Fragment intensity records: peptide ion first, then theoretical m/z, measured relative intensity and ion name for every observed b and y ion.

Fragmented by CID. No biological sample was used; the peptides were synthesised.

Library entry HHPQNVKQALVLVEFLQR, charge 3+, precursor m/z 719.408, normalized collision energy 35
275.125 31 b2
282.169 1 y4++
303.178 13 y2
307.643 1 b5++
357.178 2 b6++
372.178 2 b3
396.224 3 y6++
416.262 13 y3
421.225 4 b7++
485.254 11 b8++
500.236 8 b4
502.300 6 y8++
520.773 23 b9++
558.842 7 y9++
563.330 57 y4
577.315 40 b10++
594.361 2 y10++
626.849 98 b11++
658.390 19 y11++
683.391 100 b12++
692.373 86 y5
713.348 35 b6
722.438 1 y12++
732.925 58 b13++
771.972 7 y13++
791.441 76 y6
797.447 68 b14++
828.993 13 y14++
841.443 22 b7
870.981 15 b15++
904.525 82 y7
927.523 60 b16++
969.501 7 b8
991.552 48 b17++
1003.594 37 y8
1040.538 5 b9
1116.678 11 y9
1153.623 2 b10
1187.715 11 y10
1315.773 3 y11
1365.775 3 b12

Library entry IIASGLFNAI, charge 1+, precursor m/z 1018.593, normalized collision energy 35
298.213 1 b3
317.182 1 y3
385.245 1 b4
442.266 5 b5
464.250 2 y4
555.350 12 b6
577.334 1 y5
634.356 4 y6
702.419 17 b7
721.388 17 y7
792.425 23 y8
816.461 23 b8
887.499 100 b9
905.509 1 y9

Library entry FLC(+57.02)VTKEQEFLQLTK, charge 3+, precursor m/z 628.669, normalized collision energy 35
245.155 2 y4++
248.160 1 y2
261.160 9 b2
361.245 3 y3
375.204 3 b6++
375.231 3 y6++
421.190 8 b3
439.726 3 b7++
439.753 3 y7++
489.303 5 y4
503.755 1 b8++
503.782 1 y8++
520.259 6 b4
568.276 7 b9++
568.303 7 y9++
602.387 10 y5
632.351 1 y10++
682.875 17 y11++
698.352 2 b11++
732.409 24 y12++
749.401 6 b6
749.456 6 y6
762.382 2 b12++
812.424 100 y13++
818.924 3 b13++
869.448 10 b14++
878.444 4 b7
878.498 4 y7
1006.503 1 b8
1006.557 1 y8
1135.545 1 b9
1135.599 1 y9
1263.694 1 y10
1282.614 1 b10
1364.742 1 y11

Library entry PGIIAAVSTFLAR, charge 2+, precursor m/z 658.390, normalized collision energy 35
246.156 5 y2
268.166 23 b3
359.240 7 y3
381.250 19 b4
397.232 1 y7++
452.287 24 b5
468.269 4 y9++
506.309 14 y4
523.324 75 b6
581.353 3 y11++
607.356 78 y5
622.392 41 b7
694.388 100 y6
709.424 34 b8
793.457 61 y7
810.472 4 b9
864.494 74 y8
935.531 82 y9
957.540 4 b10
1048.615 32 y10
1070.625 6 b11
1141.662 5 b12
1161.699 3 y11
1218.720 3 y12

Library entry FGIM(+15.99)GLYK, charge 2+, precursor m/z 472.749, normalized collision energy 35
147.113 8 y1
205.097 26 b2
240.644 1 y4++
310.176 37 y2
314.162 1 y5++
318.181 17 b3
370.704 44 y6++
399.215 7 y7++
423.260 4 y3
465.217 20 b4
480.282 39 y4
522.238 3 b5
627.317 100 y5
635.322 19 b6
740.401 64 y6
797.423 100 y7
798.385 55 b7

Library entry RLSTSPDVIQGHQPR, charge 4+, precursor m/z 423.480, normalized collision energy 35
175.119 1 y1
179.116 1 b3++
200.619 1 y3++
241.461 2 y6+++
269.148 1 y4++
270.192 1 b2
272.172 1 y2
273.156 2 b5++
279.156 1 y7+++
297.659 1 y5++
312.179 1 y8+++
321.682 1 b6++
357.224 1 b3
361.688 2 y6++
379.196 1 b7++
382.872 100 y10+++
400.230 1 y3
418.230 1 y7++
428.730 1 b8++
431.230 1 b12+++
445.565 1 y12+++
458.272 3 b4
467.764 4 y8++
474.576 1 y13+++
485.272 1 b9++
506.267 1 b14+++
512.271 1 y14+++
525.278 4 y9++
537.289 1 y4
545.304 26 b5
549.301 1 b10++
573.804 28 y10++
577.812 1 b11++
594.311 2 y5
617.320 1 y11++
642.357 1 b6
646.341 1 b12++
667.844 1 y12++
710.371 1 b13++
722.369 1 y6
757.384 1 b7
767.902 1 y14++
835.453 1 y7
856.452 1 b8
934.522 1 y8
969.536 1 b9

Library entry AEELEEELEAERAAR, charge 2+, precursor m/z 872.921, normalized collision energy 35
246.156 1 y2
317.193 11 y3
330.130 8 b3
443.214 6 b4
458.254 16 y8++
473.294 20 y4
522.775 23 y9++
572.256 6 b5
587.297 47 y10++
602.337 4 y5
651.818 4 y11++
673.374 37 y6
701.299 7 b6
708.360 67 y12++
714.828 2 b12++
750.347 1 b13++
772.881 100 y13++
802.417 6 y7
830.341 11 b7
837.402 5 y14++
915.501 19 y8
943.425 7 b8
1044.543 8 y9
1072.468 8 b9
1143.505 3 b10
1173.586 3 y10
1272.548 3 b11
1302.628 3 y11
1415.713 1 y12
1428.649 8 b12
1499.686 4 b13
1544.755 1 y13
1570.723 27 b14

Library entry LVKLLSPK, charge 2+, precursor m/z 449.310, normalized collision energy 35
147.113 2 y1
213.160 16 b2
244.166 8 y2
279.186 1 y5++
331.198 19 y3
341.255 4 b3
343.234 63 y6++
376.257 1 b7++
392.768 16 y7++
444.282 4 y4
454.339 6 b4
557.366 38 y5
567.423 12 b5
654.455 8 b6
685.461 100 y6
751.508 1 b7
784.529 5 y7

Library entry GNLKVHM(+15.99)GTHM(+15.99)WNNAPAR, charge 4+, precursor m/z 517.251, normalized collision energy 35
172.072 6 b2
172.108 6 y3++
175.119 6 y1
207.627 1 y4++
217.131 1 b6+++
246.156 1 y2
264.648 1 y5++
266.143 1 b7+++
285.150 1 b8+++
285.156 1 b3
325.193 10 b6++
343.209 87 y3
364.519 1 b10+++
371.507 1 y9+++
398.710 4 b7++
405.189 1 y10+++
413.530 11 b11+++
414.246 16 y4
424.196 2 y11+++
427.221 1 b8++
473.208 4 y12+++
475.557 13 b12+++
477.745 1 b9++
488.227 13 y8++
512.319 3 b5
528.289 19 y5
546.274 25 b10++
551.586 100 b14+++
551.917 100 y14+++
556.756 1 y9++
575.265 62 b15+++
594.616 12 y15+++
607.280 1 y10++
607.615 1 b16+++
619.792 14 b11++
631.295 2 b17+++
632.310 31 y16+++
635.791 8 y11++
642.332 11 y6
649.378 4 b6
670.325 1 y17+++
709.309 8 y12++
712.832 5 b12++
769.853 8 b13++
777.838 1 y13++
796.413 1 b7
826.875 17 b14++
827.372 17 y14++
828.411 7 y7
862.393 4 b15++
891.420 1 y15++
954.483 1 b9
1004.983 1 y17++

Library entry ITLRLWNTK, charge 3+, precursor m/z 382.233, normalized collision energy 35
124.584 1 y2++
147.113 2 y1
181.605 1 y3++
215.139 100 b2
242.666 6 b4++
248.160 2 y2
274.645 2 y4++
299.208 2 b5++
328.223 1 b3
331.187 1 y5++
362.203 16 y3
392.247 4 b6++
409.238 12 y6++
465.780 16 y7++
484.324 3 b4
499.793 4 b8++
548.283 5 y4
597.408 1 b5
661.367 4 y5
783.488 1 b6
817.468 1 y6
897.531 1 b7
930.552 1 y7

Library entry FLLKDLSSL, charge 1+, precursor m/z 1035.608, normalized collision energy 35
374.244 14 b3
419.250 1 y4
502.339 12 b4
534.277 1 y5
617.366 42 b5
662.372 35 y6
730.450 100 b6
775.456 40 y7
817.482 89 b7
888.540 2 y8
904.514 97 b8

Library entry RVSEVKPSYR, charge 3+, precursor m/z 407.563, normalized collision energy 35
175.119 2 y1
213.111 1 y3++
236.629 1 b4++
256.177 1 b2
261.637 29 y4++
286.164 1 b5++
325.685 6 y5++
338.182 2 y2
343.209 2 b3
350.211 1 b6++
375.219 32 y6++
398.737 3 b7++
425.214 7 y3
442.253 1 b8++
472.251 53 b4
483.256 1 y8++
522.267 100 y4
532.790 2 y9++
571.320 47 b5
650.362 2 y5
699.415 11 b6